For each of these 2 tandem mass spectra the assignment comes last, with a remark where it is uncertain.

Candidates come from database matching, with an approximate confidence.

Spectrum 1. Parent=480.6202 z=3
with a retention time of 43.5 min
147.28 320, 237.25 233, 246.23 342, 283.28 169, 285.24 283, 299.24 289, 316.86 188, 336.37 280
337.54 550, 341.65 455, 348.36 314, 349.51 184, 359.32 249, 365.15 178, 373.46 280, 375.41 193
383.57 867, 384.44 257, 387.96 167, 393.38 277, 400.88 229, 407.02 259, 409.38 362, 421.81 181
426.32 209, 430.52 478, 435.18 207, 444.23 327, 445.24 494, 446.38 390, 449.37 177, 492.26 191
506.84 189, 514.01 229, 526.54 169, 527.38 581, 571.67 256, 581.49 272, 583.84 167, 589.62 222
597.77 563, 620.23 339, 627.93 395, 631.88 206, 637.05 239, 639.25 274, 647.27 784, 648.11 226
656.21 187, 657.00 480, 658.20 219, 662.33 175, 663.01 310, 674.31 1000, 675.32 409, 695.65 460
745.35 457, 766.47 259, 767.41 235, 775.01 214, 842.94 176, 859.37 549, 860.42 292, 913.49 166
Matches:
1. (cam)-KLDLFANVVHVK (confidence 0.75)
2. K(cam)LDLFANVVHVK (confidence 0.10)
These differ only in where the modification sits.
Explained peaks, taking the likeliest candidate: y1+ at 147.28, y2+ at 246.23, y5+ at 581.49, y6+ at 695.65, y6++ at 348.36, y7+ at 766.47, y8+ at 913.49, y9++ at 514.01, y10++ at 571.67, y11++ at 627.93, b2+ at 299.24, b4+ at 527.38, b5+ at 674.31, b6+ at 745.35, b6++ at 373.46, b7+ at 859.37, b7++ at 430.52, b10++ at 597.77, b11++ at 647.27, y7++ or y3+ at 383.57, b5+ isotope at 675.32, b7+ isotope at 860.42

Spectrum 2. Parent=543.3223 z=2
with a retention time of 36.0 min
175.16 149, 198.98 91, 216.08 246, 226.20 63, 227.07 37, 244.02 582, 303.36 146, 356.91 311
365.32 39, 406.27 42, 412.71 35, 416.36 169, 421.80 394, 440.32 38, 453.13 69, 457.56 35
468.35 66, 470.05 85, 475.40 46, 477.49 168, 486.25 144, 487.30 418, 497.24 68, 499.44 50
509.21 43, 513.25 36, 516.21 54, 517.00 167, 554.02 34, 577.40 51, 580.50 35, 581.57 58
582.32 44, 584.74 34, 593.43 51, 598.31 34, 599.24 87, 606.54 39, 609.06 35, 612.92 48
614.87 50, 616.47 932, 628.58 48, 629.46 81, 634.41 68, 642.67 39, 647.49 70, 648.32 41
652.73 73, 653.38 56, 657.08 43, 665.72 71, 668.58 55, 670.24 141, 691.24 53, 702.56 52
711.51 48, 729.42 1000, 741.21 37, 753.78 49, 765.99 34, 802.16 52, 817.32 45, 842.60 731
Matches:
1. (cam)-GELLEAIKR (confidence 0.70)
2. GE(cam)LLEAIKR (confidence 0.05)
These differ only in where the modification sits.
Explained peaks, taking the likeliest candidate: y1+ at 175.16, y2+ at 303.36, y3+ at 416.36, y4+ at 487.30, y5+ at 616.47, y6+ at 729.42, y7+ at 842.60, y7++ at 421.80, y8++ at 486.25, b2+ at 244.02, b3+ at 356.91, b4+ at 470.05, b5+ at 599.24, b6+ at 670.24, y5-H2O+ at 598.31, y6-H2O+ at 711.51, y8-H2O++ at 477.49, a2+ at 216.08

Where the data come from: Sample source (organism): Mus musculus. Ventricular lysates immunoprecipitated (anti-RyR2, IgG or beads only) on Protein G agarose, SDS-PAGE, lanes cut into 10 slices, in-gel digestion; nanoLC-MS/MS on LTQ Orbitrap Discovery; MaxQuant LFQ and Proteome Discoverer PSM counts. Proteins were digested with trypsin. Instrument: LTQ Orbitrap Discovery; fragmentation: CID. The fragment scans are low resolution (about ±0.5 m/z).